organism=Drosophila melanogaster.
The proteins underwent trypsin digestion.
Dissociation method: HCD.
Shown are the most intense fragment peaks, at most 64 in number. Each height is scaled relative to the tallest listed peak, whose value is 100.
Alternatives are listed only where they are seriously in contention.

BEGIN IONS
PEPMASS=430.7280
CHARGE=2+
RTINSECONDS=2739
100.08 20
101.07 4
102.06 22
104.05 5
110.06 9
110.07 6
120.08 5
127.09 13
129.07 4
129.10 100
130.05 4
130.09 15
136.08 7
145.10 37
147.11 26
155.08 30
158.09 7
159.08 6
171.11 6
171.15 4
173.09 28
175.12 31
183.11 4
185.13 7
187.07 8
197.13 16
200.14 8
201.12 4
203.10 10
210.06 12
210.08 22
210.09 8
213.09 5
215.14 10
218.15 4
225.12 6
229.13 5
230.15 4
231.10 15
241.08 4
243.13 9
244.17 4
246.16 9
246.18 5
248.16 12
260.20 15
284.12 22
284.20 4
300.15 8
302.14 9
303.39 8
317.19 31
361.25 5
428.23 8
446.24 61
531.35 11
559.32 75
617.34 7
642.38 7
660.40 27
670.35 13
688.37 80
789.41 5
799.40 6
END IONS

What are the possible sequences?
ATEIEAAR (secure)

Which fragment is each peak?
175.12 = y_1 +R, 246.16 = y_2 +A, 317.19 = y_3 +A, 446.24 = y_4 +E, 559.32 = y_5 +I, 688.37 = y_6 +E, 789.41 = y_7 +T, 173.09 = b_2 +AT, 302.14 = b_3 +E, 158.09 = y_1-NH3, 229.13 = y_2-NH3, 428.23 = y_4-H2O, 670.35 = y_6-H2O, 155.08 = b_2-H2O, 284.12 = b_3-H2O, 145.10 = a_2, 203.10 = internal-TE-CO, 213.09 = internal-TE-H2O, 215.14 = internal-EI-CO, 225.12 = internal-EI-H2O, 231.10 = internal-TE, 243.13 = internal-EI, 102.06 = immonium E

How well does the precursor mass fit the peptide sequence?
The calculated value is m/z 430.7272, and the resulting error is +1.7 ppm.

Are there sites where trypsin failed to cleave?
None present.